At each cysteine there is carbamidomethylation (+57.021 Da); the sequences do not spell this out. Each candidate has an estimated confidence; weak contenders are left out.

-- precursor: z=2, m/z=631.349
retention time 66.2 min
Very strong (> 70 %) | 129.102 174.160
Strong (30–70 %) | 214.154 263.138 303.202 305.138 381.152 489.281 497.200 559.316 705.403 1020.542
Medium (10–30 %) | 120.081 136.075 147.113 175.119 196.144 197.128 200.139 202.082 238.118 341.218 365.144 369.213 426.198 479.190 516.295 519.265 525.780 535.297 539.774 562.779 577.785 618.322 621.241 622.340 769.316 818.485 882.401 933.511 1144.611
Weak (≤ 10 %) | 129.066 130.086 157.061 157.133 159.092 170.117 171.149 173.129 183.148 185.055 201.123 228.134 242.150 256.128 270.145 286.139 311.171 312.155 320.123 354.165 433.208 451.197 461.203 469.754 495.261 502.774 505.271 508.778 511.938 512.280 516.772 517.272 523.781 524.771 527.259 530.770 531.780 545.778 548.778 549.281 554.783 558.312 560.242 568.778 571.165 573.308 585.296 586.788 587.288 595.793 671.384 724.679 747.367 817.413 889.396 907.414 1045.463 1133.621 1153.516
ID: QISN[+0.9840]LGLNFVR
Estimated probability: 0.99
Mods: deamidation on N4; Backbone bonds with an ion: 7 of 10; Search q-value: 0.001; Organism: Candida albicans; Precursor neutral mass: 1260.683 Da; Residues whose order the peaks leave open: G6-L7, N8-V10
Explained peaks: y1 at 175.119, y4 at 535.297, y6 at 705.403, y7 at 818.485, y8 at 933.511, y9 at 1020.542, y10 at 1133.621, b2 at 242.150, y10-H2O++ at 558.312, b3-H2O at 311.171, b3-NH3 at 312.155, b4-H2O at 426.198, a2 at 214.154, prec-H2O++ at 622.340, Imm-F at 120.081

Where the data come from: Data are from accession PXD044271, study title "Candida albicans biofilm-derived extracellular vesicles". This one is from Candida albicans. Experimental condition: strain: SC5314; material: biofilm-derived extracellular vesicles; medium: RPMI 1640 with HEPES; time: 48 h biofilm growth. Protein digestion was performed with trypsin. Measured on Q Exactive HF.